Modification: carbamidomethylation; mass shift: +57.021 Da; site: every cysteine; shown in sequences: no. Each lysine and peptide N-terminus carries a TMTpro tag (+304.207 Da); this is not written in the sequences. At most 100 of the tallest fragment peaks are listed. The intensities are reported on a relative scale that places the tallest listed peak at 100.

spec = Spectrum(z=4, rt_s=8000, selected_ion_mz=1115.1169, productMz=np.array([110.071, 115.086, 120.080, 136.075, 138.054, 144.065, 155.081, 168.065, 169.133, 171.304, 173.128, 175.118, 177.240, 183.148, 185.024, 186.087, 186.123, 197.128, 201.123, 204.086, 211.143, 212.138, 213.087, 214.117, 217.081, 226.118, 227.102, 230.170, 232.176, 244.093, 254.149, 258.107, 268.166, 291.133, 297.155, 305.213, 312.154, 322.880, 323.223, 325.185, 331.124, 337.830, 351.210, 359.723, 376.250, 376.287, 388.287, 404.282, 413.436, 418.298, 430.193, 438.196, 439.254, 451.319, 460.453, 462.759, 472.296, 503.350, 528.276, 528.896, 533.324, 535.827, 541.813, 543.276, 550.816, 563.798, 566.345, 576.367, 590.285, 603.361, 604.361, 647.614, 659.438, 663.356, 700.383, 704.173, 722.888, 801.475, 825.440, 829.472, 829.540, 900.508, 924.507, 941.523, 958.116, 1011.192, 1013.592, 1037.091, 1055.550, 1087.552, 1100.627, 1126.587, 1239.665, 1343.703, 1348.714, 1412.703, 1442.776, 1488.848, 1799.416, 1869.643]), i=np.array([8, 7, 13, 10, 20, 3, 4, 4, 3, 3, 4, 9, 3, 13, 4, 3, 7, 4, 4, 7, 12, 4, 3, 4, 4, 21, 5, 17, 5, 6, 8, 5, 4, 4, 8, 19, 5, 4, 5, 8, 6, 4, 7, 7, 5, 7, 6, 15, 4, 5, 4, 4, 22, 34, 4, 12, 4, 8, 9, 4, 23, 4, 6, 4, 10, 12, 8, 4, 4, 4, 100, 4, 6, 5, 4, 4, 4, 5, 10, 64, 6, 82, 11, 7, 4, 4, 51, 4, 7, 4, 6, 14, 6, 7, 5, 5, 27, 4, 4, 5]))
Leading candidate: VEAPQALSENVLFGMGNPLLDISAVVDKDFLDK [good]
Modified residues: only the fixed ones | Chemical formula: C183[13C]21H329N41[15N]6O60S | Calculated mass: 4456.4385 Da | Precursor mass error: -0.0 ppm | Matched intensity: 60% | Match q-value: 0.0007 | Organism: Mus musculus | Observed mass: 4456.438 Da | Stretches of unproven order: P4-Q5, E9-N10, L12-L20, D21-V26, D27-K28, D29-L31
Assigned peaks:
120.080  imm(F)
173.128  internal-LS-CO
183.148  internal-PL-CO
186.123  internal-NV-CO
201.123  internal-LS
211.143  internal-PL
214.117  internal-NV
217.081  internal-SE
226.118  internal-PQ
244.093  internal-EN
297.155  internal-APQ
305.213  tag ion
325.185  internal-NPL
331.124  internal-SEN
376.287  a1
404.282  b1
430.193  internal-SENV
439.254  internal-PLLD
451.319  y1
533.324  b2
566.345  y2
576.367  a3
604.361  b3
801.475  a5
829.472  b5
900.508  b6
941.523  y5
1013.592  b7
1037.091  y13++
1100.627  b8
1343.703  b10
1442.776  b11
1488.848  y7

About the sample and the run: Sample origin: Mus musculus. Sample conditions: material: chondrocytes; extract: total protein (unenriched); fraction: 11. Digested with trypsin. Instrument of acquisition: Orbitrap Fusion Lumos.